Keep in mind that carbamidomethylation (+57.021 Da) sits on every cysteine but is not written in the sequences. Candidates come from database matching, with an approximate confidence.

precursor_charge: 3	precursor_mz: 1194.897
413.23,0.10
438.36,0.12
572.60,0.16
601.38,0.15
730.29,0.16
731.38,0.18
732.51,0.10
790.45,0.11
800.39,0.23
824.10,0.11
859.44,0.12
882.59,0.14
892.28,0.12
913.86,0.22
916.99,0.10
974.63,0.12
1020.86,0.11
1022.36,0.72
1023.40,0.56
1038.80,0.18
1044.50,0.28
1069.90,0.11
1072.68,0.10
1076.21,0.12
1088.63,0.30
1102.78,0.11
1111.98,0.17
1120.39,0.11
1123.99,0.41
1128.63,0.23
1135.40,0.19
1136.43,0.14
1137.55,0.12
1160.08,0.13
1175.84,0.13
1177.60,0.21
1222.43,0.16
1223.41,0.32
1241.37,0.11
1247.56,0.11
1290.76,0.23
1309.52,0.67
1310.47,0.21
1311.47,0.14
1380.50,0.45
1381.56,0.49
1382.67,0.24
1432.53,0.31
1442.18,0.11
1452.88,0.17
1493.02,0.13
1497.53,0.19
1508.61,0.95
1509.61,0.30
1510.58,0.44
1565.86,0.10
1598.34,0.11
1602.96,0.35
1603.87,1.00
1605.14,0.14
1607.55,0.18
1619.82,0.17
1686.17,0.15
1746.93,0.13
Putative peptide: TLYPDAETIKNGEWQNDVGAASSIYEEYYQK (99%)
Modifications: none | Calculated monoisotopic mass: 3581.6474 Da | Bond coverage: 11 of 30 | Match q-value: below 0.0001 | Species: Escherichia coli | Neutral mass: 3581.669 Da | Residues the ladder does not order: T1-Y3, P4-D5, A6-E13, W14-D17, G19-A20, Y25-E26, E27-K31
Peak annotations: {"1508.61": "y13", "1022.36": "y7", "1309.52": "y10", "1023.40": "y7 isotope", "1381.56": "y11 isotope", "1380.50": "y11", "1602.96": "y28++", "1432.53": "b13", "1509.61": "y13 isotope", "1128.63": "b21-H2O++", "1310.47": "y10 isotope", "1497.53": "y26++", "1135.40": "y8", "1607.55": "y14", "730.29": "y5", "1222.43": "y9", "1136.43": "y8 isotope", "1160.08": "y20-H2O++", "1076.21": "y18++"}

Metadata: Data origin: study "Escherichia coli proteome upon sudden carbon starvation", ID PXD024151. The biological source of the sample is Escherichia coli. Sample conditions: material: cells. The digest was prepared with trypsin. For these measurements the instrument was LTQ Orbitrap Elite and fragmentation was done by CID. Expect fragment mass errors of up to 0.5 m/z.